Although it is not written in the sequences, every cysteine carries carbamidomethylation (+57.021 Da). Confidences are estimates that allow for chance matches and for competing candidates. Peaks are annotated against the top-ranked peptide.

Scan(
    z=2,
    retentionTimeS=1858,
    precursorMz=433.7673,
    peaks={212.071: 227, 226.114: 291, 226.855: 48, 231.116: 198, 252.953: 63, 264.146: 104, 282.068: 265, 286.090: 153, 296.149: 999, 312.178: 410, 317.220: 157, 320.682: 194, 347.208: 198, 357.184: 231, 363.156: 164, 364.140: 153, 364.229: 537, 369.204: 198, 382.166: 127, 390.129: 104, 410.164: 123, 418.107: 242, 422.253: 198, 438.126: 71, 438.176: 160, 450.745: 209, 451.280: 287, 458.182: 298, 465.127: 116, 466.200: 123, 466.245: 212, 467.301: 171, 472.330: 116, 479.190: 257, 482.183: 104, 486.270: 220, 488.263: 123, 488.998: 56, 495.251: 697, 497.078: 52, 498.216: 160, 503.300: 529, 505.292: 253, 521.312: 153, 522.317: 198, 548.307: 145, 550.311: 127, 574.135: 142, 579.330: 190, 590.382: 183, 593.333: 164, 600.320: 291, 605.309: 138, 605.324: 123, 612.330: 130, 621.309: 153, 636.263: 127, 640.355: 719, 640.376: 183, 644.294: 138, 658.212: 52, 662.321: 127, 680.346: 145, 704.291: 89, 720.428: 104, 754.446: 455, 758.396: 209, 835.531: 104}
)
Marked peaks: 317.220 (y3), 503.300 (y4), 640.355 (y5), 320.682 (y5²⁺), 364.229 (b3), 550.311 (b4), 720.428 (b6), 486.270 (y4-NH3), 522.317 (a4)
Proposed sequence: LIHWGLK
Reliability: 95%
Calculated monoisotopic mass: 865.5174 Da
Precursor error: +3.0 ppm
Intensity explained: 20%
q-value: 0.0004
Protein's organism: Caulobacter vibrioides
Measured neutral mass: 865.520 Da
Order not fixed by the main ion series: G5-L6

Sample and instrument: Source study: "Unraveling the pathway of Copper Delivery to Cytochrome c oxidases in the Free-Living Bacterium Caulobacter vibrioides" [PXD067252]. The biological source of the sample is Caulobacter vibrioides NA1000. Sample details: strain: NA1000; material: whole cells. Digestion was done with trypsin. MS/MS acquired on timsTOF Pro.